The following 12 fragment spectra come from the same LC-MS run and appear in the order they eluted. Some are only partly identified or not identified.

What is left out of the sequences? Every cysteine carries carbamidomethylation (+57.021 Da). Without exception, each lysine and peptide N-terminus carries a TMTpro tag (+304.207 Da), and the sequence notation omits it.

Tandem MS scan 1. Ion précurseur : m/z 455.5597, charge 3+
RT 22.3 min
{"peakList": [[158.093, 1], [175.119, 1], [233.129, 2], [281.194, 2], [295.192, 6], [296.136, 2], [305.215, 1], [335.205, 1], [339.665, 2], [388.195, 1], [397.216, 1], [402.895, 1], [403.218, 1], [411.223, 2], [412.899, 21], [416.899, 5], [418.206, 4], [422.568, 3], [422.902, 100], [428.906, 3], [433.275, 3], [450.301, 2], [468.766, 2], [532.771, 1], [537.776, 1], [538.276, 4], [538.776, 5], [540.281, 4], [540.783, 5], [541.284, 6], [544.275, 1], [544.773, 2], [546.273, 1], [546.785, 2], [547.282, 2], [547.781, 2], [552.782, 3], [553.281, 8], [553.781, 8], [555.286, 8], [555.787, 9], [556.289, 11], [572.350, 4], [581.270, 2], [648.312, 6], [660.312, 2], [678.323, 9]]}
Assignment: QRPYSSS(ph)R [50%] or QRPYSS(ph)SR [40%] or QRPYS(ph)SSR [10%]
Positional isomers that this scan does not fully resolve.
Species: Homo sapiens | Measured neutral mass: 1363.657 Da
Peak annotations, taking the likeliest candidate: 175.119 = y1; 433.275 = b1; 295.192 = b2++; 468.766 = b5++; 158.093 = y1-NH3; 418.206 = y4-H3PO4; 581.270 = y5-H3PO4; 678.323 = y6-H3PO4; 339.665 = y6-H3PO4++; 572.350 = b2-NH3; 335.205 = b3-NH3++; 546.785 = b7-H3PO4++; 422.902 = parent-H3PO4+++; 305.215 = tag ion; 547.282 = b7-H3PO4++ 13C; 547.781 = b7-H3PO4++ 13C2

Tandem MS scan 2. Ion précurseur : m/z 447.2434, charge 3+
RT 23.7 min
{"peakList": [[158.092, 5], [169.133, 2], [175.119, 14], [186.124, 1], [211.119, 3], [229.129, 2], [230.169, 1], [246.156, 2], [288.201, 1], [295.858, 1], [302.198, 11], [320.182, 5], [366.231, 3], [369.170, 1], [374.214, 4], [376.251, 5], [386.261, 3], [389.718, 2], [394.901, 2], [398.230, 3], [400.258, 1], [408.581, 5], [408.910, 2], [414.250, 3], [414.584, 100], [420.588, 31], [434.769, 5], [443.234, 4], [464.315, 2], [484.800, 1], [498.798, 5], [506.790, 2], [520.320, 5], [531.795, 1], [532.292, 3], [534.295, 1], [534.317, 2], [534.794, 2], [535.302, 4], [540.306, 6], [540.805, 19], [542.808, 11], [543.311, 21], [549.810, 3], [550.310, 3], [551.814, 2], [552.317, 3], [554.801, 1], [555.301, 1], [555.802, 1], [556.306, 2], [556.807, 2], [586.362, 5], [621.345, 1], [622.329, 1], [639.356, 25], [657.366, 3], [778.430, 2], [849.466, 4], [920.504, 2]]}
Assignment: AARPVS(ph)QAR [95%]
Bonds covered: 6 of 8 | Species: Homo sapiens | Measured neutral mass: 1338.708 Da
Peak annotations: 175.119 = y1; 246.156 = y2; 374.214 = y3; 369.170 = y6++; 376.251 = b1; 302.198 = b3++; 400.258 = b5++; 158.092 = y1-NH3; 229.129 = y2-NH3; 443.234 = y4-H3PO4; 639.356 = y6-H3PO4; 320.182 = y6-H3PO4++; 398.230 = y7-H3PO4++; 586.362 = b3-NH3; 434.769 = b6-H3PO4++; 498.798 = b7-H3PO4++; 534.317 = b8-H3PO4++; 414.584 = parent-H3PO4+++

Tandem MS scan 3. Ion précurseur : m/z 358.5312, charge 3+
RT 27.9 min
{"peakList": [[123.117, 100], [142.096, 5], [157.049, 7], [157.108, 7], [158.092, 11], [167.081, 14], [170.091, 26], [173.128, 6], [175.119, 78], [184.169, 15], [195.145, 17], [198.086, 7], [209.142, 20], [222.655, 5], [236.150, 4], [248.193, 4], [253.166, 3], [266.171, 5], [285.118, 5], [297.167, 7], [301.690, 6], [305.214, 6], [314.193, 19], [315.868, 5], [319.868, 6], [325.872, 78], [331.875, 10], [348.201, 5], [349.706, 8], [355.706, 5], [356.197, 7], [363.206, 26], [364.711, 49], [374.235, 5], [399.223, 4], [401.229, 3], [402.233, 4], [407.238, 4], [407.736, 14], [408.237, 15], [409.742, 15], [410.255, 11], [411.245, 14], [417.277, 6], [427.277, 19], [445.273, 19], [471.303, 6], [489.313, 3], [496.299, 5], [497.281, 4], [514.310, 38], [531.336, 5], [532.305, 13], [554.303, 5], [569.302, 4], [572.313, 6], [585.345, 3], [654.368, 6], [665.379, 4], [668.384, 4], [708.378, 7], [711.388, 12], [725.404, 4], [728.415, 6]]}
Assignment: no reliable match
Measured neutral mass: 1072.572 Da

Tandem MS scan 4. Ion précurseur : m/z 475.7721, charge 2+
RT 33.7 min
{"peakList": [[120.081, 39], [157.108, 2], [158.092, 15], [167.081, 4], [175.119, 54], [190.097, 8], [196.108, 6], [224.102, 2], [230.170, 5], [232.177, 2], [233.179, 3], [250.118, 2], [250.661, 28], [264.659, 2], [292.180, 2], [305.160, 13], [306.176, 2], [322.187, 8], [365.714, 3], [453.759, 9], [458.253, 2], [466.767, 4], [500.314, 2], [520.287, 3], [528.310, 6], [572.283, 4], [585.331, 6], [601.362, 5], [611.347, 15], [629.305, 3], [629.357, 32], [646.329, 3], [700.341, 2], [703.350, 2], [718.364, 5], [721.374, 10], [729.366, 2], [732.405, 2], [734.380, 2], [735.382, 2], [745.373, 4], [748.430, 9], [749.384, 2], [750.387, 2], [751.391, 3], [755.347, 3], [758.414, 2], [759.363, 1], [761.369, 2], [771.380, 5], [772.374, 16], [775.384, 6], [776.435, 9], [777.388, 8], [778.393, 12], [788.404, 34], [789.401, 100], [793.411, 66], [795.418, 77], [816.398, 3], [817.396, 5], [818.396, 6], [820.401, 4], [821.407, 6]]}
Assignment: unidentified
Measured neutral mass: 949.530 Da

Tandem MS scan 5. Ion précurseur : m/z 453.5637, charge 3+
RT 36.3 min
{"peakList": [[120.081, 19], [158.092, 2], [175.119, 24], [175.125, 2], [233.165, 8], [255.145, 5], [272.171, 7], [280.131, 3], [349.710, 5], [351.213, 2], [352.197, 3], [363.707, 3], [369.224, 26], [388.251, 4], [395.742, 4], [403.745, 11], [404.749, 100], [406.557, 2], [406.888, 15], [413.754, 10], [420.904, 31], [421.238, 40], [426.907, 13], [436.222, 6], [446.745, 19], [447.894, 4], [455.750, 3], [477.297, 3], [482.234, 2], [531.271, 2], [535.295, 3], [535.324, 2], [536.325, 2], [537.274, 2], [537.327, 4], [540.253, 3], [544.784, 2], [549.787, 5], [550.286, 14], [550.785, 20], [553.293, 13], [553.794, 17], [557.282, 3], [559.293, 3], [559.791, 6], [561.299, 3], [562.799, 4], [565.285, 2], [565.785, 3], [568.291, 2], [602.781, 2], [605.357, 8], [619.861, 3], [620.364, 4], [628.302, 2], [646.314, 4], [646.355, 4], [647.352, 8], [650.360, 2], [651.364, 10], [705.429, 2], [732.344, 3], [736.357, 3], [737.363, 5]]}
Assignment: none found
Measured neutral mass: 1357.669 Da

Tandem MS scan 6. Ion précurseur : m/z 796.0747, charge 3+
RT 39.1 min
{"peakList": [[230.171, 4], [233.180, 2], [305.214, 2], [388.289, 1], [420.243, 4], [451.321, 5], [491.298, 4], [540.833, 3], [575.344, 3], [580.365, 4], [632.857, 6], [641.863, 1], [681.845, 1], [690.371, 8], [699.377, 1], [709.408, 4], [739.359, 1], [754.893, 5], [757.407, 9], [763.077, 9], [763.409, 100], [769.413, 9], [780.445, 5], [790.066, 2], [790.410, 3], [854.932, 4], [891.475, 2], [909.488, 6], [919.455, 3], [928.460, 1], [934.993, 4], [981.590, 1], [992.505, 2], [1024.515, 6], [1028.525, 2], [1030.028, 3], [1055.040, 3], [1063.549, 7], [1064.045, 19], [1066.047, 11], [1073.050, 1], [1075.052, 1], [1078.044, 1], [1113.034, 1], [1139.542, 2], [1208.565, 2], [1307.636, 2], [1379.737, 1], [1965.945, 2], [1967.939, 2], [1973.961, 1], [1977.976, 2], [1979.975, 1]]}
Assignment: unassigned
Measured neutral mass: 2385.202 Da

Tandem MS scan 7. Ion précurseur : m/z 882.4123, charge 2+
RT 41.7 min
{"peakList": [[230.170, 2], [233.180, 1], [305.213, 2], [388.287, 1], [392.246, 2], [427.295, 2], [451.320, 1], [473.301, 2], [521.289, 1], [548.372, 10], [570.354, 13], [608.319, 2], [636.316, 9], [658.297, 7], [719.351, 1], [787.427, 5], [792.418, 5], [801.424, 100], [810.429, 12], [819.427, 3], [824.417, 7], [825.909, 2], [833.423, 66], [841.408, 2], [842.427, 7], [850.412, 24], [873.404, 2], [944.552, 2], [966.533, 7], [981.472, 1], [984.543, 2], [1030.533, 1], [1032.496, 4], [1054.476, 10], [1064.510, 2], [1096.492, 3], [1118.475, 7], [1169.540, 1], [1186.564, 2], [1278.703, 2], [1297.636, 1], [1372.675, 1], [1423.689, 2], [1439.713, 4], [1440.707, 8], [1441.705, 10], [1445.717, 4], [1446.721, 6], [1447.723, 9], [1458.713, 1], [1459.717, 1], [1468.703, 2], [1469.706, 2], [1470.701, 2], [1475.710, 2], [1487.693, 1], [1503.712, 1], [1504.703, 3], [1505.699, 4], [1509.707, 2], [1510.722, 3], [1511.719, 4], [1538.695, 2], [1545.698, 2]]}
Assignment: not identified
Measured neutral mass: 1762.810 Da

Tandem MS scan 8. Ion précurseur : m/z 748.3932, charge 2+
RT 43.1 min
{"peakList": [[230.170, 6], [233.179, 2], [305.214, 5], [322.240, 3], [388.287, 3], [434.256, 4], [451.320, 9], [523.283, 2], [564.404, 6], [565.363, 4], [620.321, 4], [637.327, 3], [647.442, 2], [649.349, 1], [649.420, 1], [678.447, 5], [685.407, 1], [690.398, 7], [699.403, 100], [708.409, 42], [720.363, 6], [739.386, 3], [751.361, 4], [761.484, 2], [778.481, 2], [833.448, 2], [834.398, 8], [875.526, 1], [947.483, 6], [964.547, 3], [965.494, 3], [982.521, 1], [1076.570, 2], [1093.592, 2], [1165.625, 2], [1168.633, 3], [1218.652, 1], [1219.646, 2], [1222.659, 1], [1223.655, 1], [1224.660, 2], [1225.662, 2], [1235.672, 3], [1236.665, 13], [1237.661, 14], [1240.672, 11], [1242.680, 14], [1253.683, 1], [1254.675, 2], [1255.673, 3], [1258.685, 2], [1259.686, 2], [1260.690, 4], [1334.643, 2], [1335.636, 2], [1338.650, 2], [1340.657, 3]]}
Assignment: EGEMT(ph)LK [70%]
Measured neutral mass: 1494.772 Da
Peak annotations: 451.320 = y1; 564.404 = y2; 434.256 = b1; 620.321 = b3; 751.361 = b4; 647.442 = y3-H3PO4; 778.481 = y4-H3PO4; 964.547 = y6-H3PO4; 834.398 = b5-H3PO4; 947.483 = b6-H3PO4; 699.403 = parent-H3PO4++; 739.386 = parent-H2O++; 305.214 = tag ion

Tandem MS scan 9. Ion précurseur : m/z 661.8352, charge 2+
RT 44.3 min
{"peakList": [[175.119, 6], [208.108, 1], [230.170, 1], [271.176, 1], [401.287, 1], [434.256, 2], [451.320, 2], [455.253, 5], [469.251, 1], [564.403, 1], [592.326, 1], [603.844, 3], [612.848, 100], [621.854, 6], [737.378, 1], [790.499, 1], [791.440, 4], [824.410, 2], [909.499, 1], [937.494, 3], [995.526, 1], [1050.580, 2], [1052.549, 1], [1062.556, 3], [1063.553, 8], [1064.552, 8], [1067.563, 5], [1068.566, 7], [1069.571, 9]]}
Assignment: EASYS(ph)LIR [75%]
Measured neutral mass: 1321.656 Da
Peak annotations: 175.119 = y1; 401.287 = y3; 434.256 = b1; 592.326 = b3; 271.176 = y2-NH3; 791.440 = y7-H3PO4; 737.378 = b4-H2O; 824.410 = b5-H3PO4; 937.494 = b6-H3PO4; 1050.580 = b7-H3PO4; 612.848 = parent-H3PO4++

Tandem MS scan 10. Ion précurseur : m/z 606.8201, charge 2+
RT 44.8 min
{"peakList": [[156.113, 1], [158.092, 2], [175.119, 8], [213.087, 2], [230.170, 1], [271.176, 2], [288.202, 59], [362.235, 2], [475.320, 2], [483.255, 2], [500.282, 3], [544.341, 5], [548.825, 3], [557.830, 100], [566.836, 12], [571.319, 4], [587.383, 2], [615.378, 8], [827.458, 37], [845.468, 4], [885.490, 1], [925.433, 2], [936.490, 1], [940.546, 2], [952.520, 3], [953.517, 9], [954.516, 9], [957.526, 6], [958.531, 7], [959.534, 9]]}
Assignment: GLS(ph)APDLR [99%]
Bonds covered: 6 of 7 | Species: Homo sapiens | Measured neutral mass: 1211.626 Da
Peak annotations: 175.119 = y1; 288.202 = y2; 500.282 = y4; 571.319 = y5; 362.235 = b1; 475.320 = b2; 925.433 = b6; 158.092 = y1-NH3; 271.176 = y2-NH3; 483.255 = y4-NH3; 544.341 = b3-H3PO4; 615.378 = b4-H3PO4; 827.458 = b6-H3PO4; 940.546 = b7-H3PO4; 557.830 = parent-H3PO4++; 213.087 = internal-PD

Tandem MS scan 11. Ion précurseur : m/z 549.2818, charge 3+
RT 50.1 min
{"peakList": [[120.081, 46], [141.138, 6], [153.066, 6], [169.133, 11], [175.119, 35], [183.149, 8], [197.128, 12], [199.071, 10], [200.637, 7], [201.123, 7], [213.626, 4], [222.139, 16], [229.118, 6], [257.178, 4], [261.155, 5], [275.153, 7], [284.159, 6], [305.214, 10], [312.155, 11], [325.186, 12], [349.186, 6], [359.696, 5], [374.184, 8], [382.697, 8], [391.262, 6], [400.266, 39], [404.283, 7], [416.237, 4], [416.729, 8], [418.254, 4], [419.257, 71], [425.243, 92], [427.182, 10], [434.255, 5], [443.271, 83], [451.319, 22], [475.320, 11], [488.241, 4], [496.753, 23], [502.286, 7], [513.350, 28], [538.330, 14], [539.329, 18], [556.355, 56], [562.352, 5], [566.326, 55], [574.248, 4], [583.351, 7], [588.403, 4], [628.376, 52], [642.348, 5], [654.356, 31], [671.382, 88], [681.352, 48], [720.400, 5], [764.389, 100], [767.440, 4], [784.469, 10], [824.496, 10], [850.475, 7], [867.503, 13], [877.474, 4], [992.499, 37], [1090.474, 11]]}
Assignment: no confident match
Measured neutral mass: 1644.824 Da

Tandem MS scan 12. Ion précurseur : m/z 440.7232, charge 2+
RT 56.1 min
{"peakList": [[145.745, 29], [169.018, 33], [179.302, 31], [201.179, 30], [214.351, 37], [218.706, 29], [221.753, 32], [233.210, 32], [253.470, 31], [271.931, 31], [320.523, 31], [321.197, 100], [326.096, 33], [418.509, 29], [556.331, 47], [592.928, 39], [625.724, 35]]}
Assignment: none found
Measured neutral mass: 879.432 Da

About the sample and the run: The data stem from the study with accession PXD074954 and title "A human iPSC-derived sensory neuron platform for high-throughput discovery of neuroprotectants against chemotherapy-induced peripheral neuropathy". Sampled organism(s): Homo sapiens. Sample details: run type: fraction series; extract: Fe-NTA phosphopeptide enrichment; fraction: 23. Digestion protease: trypsin. The measurements used Orbitrap Ascend as the mass spectrometer and HCD for fragmentation.